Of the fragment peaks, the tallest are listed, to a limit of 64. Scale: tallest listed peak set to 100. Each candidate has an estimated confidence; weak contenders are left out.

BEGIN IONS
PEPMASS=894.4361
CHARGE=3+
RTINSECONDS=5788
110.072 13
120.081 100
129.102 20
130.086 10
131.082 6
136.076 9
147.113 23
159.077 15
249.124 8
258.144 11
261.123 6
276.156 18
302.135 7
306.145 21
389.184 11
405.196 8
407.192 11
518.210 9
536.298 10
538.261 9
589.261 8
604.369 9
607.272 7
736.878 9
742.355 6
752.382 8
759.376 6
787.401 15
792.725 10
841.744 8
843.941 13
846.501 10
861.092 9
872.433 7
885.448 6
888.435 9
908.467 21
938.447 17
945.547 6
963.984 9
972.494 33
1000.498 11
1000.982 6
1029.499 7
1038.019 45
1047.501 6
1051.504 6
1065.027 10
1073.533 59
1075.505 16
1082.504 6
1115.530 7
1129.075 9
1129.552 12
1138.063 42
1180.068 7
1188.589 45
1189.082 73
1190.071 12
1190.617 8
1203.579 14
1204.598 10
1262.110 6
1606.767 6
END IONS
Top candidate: TGFTEAMQELTRIQHGEYALEEK
Confidence: 99%
Chemical formula: C116H181N31O40S; Calculated mass: 2680.2803 Da; Explained intensity: 84%; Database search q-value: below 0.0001; Protein: Rho guanine nucleotide exchange factor 33 (Arhgef33, Q8BW86); Location: 35-57; Species: Mus musculus; Stretches of unproven order: T1-G2, R12-I13, G16-E17, Y18-A19
Assignments: 110.072 H immonium, 120.081 F immonium, 129.102 y1-18, 130.086 y1-17, 131.082 a2, 136.076 Y immonium, 147.113 y1, 159.077 b2, 249.124 internal FT, 258.144 y2-18, 276.156 y2, 302.135 internal TEA, 306.145 b3, 389.184 b4-18, 405.196 y3, 407.192 b4, 538.261 y9^2, 589.261 b6-18, 607.272 b6, 736.878 y12^2, 752.382 y6, 787.401 y13^2, 792.725 y20^3, 841.744 y21^3, 843.941 y14^2, 872.433 b15^2, 888.435 precursor-18^3, 908.467 y15^2, 938.447 y8, 963.984 y16-17^2, 972.494 y16^2, 1029.499 y17-17^2, 1038.019 y17^2, 1065.027 y18-17^2, 1073.533 y18^2, 1075.505 y9, 1082.504 b19^2, 1129.552 y19-17^2, 1138.063 y19^2, 1180.068 y20-17^2, 1188.589 y20^2, 1189.082 y20^2 M+1, 1203.579 y10, 1262.110 y21^2, 1606.767 b14

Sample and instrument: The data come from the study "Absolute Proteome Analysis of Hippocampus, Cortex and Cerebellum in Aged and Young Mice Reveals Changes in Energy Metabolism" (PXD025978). Sample: Mus musculus. Sample conditions: strain: C57BL/10J; extract: SDS lysate, MED FASP LysC and trypsin digest. Peptides were produced with trypsin as the protease. Instrument used: Q Exactive HF. Fragmentation used: HCD.